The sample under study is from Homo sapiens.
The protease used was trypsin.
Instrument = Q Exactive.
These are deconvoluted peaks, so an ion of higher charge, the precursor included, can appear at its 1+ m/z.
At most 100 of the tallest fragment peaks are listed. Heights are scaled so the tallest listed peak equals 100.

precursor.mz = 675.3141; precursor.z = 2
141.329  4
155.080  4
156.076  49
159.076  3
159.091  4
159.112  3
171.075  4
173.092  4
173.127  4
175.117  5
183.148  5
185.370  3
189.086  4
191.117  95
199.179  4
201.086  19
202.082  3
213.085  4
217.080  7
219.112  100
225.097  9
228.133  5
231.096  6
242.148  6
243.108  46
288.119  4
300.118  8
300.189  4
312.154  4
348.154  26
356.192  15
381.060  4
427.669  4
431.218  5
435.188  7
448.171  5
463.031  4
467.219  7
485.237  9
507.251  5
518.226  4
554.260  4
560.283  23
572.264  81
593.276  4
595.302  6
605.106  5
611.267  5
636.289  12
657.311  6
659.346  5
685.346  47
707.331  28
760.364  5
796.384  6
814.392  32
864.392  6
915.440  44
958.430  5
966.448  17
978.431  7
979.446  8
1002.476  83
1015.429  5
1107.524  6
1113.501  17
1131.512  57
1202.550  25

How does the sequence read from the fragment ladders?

The 2+ precursor at m/z 675.3141 corresponds to a neutral mass of 1348.614 Da.

y ions in order from the C-terminus, measured from water plus a proton (19.018):
y1 156.076: +137.058 = H
y2 243.108: +87.032 = S
y3 356.192: +113.084 = L/I
y4 485.237: +129.045 = E
y5 572.264: +87.027 = S
y6 685.346: +113.082 = L/I
y7 814.392: +129.046 = E
y8 915.440: +101.048 = T
y9 1002.476: +87.036 = S
y10 1131.512: +129.036 = E
y11 1202.550: +71.038 = A
How far from the last y ion to MH+? 147.07 = F

Reading the b ions from the N-terminus, with a proton (1.007) as the start:
b2 219.112: +218.105 = perhaps A + F (order unknown)
b3 348.154: +129.042 = E
b4 435.188: +87.034 = S
b? 1107.524: +672.336 = residues not identified by this step
Step from the final b ion to the whole peptide (MH+ - H2O): 224.09 = perhaps H + S (order unknown)

The peptide FAESTEISELSH is the match, with a theoretical mass of 1348.615 Da. The mass differences alone cannot distinguish L from I.

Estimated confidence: near certain
Annotated peaks: y1 (156.076) | y2 (243.108) | y3 (356.192) | y4 (485.237) | y5 (572.264) | y6 (685.346) | y7 (814.392) | y8 (915.440) | y9 (1002.476) | y10 (1131.512) | y11 (1202.550) | b2 (219.112) | b3 (348.154) | b4 (435.188) | b10 (1107.524) | y2-H2O (225.097) | y4-H2O (467.219) | y5-H2O (554.260) | y7-H2O (796.384) | y10-H2O (1113.501) | b5-H2O (518.226) | a2 (191.117) | int(ST-H2O) (171.075) | int(AE-CO) (173.092) | int(ST) (189.086) | int(AE) (201.086) | int(TE-H2O) (213.085) | int(ES) (217.080) | int(TE) (231.096) | int(AES) (288.119)